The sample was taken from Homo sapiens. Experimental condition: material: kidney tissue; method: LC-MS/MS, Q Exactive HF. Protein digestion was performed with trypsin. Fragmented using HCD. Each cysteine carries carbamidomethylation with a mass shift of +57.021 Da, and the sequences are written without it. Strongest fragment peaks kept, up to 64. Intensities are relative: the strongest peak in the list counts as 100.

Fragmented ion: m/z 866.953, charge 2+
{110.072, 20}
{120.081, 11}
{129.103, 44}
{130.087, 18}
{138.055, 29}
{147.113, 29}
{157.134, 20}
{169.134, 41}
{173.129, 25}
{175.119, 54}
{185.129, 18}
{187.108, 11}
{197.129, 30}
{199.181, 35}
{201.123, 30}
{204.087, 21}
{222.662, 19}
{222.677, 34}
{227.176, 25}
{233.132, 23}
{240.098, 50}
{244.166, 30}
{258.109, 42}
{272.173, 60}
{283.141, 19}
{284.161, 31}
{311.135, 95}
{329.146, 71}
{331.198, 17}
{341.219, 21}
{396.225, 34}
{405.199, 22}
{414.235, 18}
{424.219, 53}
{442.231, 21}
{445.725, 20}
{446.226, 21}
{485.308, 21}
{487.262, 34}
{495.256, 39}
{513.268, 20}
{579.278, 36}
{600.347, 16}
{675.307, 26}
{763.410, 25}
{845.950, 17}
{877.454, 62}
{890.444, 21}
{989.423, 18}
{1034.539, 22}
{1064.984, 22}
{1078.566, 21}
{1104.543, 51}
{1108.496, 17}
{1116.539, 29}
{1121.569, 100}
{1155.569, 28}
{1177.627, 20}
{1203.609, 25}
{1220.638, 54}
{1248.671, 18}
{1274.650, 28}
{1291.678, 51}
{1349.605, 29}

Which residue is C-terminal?
R, arginine.

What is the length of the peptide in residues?
It has 15 residues.

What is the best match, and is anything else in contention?
EQALAVSR[+0.9840]NYLSQPR (prob. 0.99)

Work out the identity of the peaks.
157.134 = AL-CO internal; 173.129 = LS-CO internal; 175.119 = y1; 185.129 = AL internal; 187.108 = VS internal; 201.123 = LS internal; 240.098 = b2-H2O; 258.109 = b2; 272.173 = y2; 311.135 = b3-H2O; 329.146 = b3; 414.235 = a4; 424.219 = b4-H2O; 442.231 = b4; 487.262 = y4; 495.256 = b5-H2O; 513.268 = b5; 600.347 = y5; 763.410 = y6; 877.454 = y7; 1034.539 = y8; 1104.543 = y9-NH3; 1116.539 = b10-NH3; 1121.569 = y9; 1203.609 = y10-NH3; 1220.638 = y10; 1274.650 = y11-NH3; 1291.678 = y11

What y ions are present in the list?
y1, y2, y4, y5, y6, y7, y8, y9, y10 and y11.